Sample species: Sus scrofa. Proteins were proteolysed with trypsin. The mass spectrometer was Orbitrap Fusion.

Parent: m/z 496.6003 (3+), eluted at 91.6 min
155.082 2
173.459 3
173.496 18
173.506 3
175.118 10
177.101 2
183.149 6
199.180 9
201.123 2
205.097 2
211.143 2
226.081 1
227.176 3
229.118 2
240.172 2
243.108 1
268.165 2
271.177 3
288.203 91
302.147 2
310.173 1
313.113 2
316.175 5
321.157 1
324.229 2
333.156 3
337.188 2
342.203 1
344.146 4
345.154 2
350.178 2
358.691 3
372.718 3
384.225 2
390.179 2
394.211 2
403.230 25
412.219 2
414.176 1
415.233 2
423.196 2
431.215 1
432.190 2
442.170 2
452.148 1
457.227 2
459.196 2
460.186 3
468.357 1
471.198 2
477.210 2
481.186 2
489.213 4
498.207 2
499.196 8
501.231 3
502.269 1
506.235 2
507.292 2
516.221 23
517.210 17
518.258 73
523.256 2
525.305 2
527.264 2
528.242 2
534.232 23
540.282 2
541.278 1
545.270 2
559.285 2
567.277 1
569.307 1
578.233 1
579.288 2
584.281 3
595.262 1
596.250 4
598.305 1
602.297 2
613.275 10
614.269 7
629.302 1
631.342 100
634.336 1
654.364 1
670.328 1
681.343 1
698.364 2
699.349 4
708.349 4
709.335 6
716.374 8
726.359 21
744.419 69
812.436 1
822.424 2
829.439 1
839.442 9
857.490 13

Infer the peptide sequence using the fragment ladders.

The neutral mass calculated from the precursor m/z 496.6003 and charge 3+ is 1486.779 Da.

y ions read from the C-terminal end; the starting point is water plus a proton (19.018):
y1 175.118: +156.100 = R
y2 288.203: +113.085 = L/I
y3 403.230: +115.027 = D
y4 518.258: +115.028 = D
y5 631.342: +113.084 = L/I
y6 744.419: +113.077 = L/I
What remains between the final y ion and the whole peptide (MH+)? 743.37 = a gap that this step does not resolve

Here is the b series, read from the N-terminus and starting from a proton (1.007):
b2 205.097: +204.090 = maybe F + G; order not shown
b3 333.156: +128.059 = Q
b4 390.179: +57.023 = G
b5 477.210: +87.031 = S
b6 534.232: +57.022 = G

Given the precursor mass, the b ion at 534.232 and the y ion at 744.419 break bonds that are 210.14 apart: maybe L/I + P; order not shown

What the steps support is [204.090 Da]QGSG[210.14 Da]LLDDLR; they leave the rest open. L is written for L/I.

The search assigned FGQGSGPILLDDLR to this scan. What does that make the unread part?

204.090 Da is FG, whose residues add up to 204.090.
210.14 Da is PI, whose residues add up to 210.137.
Peptide mass: 1486.778 Da (calculated).

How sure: near certain
Fragment ions:
155.082 → internal GP
175.118 → y1
177.101 → a2
183.149 → internal PI-CO
199.180 → internal IL-CO
201.123 → internal LD-CO
205.097 → b2
211.143 → internal PI
227.176 → internal IL
229.118 → internal LD
243.108 → internal GQG
268.165 → internal GPI
271.177 → y2-NH3
288.203 → y2
316.175 → y5^2+
324.229 → internal PIL
333.156 → b3
342.203 → internal LLD
344.146 → internal LDD
372.718 → y6^2+
390.179 → b4
403.230 → y3
457.227 → internal LLDD
459.196 → b5-H2O
460.186 → b5-NH3
477.210 → b5
501.231 → y4-NH3
506.235 → a6
516.221 → b6-H2O
517.210 → b6-NH3
518.258 → y4
534.232 → b6
613.275 → b7-H2O
631.342 → y5
726.359 → b8-H2O
744.419 → y6
839.442 → b9-H2O